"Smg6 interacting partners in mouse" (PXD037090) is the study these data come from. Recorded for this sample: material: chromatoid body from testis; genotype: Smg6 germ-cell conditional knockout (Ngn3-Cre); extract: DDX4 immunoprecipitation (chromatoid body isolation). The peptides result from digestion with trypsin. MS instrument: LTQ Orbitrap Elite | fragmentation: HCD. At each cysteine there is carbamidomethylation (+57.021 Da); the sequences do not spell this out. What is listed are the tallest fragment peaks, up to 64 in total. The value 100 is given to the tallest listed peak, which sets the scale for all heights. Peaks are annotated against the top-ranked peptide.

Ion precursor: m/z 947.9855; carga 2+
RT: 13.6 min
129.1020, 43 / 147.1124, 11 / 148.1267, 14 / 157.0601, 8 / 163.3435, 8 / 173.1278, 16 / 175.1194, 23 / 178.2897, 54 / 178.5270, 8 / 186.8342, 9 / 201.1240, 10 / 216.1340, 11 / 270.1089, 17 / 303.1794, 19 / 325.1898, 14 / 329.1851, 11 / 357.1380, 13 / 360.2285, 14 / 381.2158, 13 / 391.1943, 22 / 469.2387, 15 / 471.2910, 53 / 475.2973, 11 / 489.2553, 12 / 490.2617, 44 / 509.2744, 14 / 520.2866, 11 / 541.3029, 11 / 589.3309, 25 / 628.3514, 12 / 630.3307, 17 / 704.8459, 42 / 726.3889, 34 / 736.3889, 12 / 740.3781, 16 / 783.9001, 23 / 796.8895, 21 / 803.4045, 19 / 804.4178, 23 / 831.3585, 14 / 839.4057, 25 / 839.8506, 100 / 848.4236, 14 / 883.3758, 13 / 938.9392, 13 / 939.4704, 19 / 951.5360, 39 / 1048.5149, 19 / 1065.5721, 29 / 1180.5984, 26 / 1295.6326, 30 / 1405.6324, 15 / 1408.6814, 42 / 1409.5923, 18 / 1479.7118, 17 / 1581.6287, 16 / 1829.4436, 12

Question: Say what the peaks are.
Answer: 175.1194 -> y1, 391.1943 -> y3, 490.2617 -> y4, 589.3309 -> y5, 726.3889 -> y6, 951.5360 -> y8, 1065.5721 -> y9, 1180.5984 -> y10, 1295.6326 -> y11, 740.3781 -> y13++, 783.9001 -> y14++, 201.1240 -> b2, 329.1851 -> b3, 839.4057 -> y15-NH3++, 469.2387 -> b5-H2O, 173.1278 -> a2, 939.4704 -> precursor-NH3++

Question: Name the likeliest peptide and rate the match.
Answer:
* SLQSALDDNPKHVVSER | 0.99

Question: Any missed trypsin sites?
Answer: 1 (after K11).

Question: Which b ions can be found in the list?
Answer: b2 and b3.